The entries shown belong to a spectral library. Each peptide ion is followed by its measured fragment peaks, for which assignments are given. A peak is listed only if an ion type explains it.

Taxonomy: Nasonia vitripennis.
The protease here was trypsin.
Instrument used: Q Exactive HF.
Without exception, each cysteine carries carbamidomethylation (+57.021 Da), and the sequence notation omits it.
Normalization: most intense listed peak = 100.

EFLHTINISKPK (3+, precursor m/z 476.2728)
mass_to_charge:102.055, intensity:11, annotation:a1
mass_to_charge:110.071, intensity:32, annotation:Imm-H
mass_to_charge:120.081, intensity:36, annotation:Imm-F
mass_to_charge:129.102, intensity:100, annotation:y1-H2O
mass_to_charge:130.086, intensity:30, annotation:y1-NH3
mass_to_charge:147.113, intensity:54, annotation:y1
mass_to_charge:226.155, intensity:16, annotation:y2-H2O
mass_to_charge:244.165, intensity:71, annotation:y2
mass_to_charge:249.123, intensity:16, annotation:a2
mass_to_charge:259.108, intensity:7, annotation:b2-H2O
mass_to_charge:372.259, intensity:8, annotation:y3
mass_to_charge:459.292, intensity:45, annotation:y4
mass_to_charge:509.248, intensity:16, annotation:b4-H2O
mass_to_charge:519.272, intensity:8, annotation:b9-H2O++
mass_to_charge:572.375, intensity:21, annotation:y5
mass_to_charge:610.297, intensity:30, annotation:b5-H2O
mass_to_charge:669.390, intensity:6, annotation:y6-NH3
mass_to_charge:686.421, intensity:17, annotation:y6
mass_to_charge:837.430, intensity:37, annotation:b7-H2O
Match confidence: near certain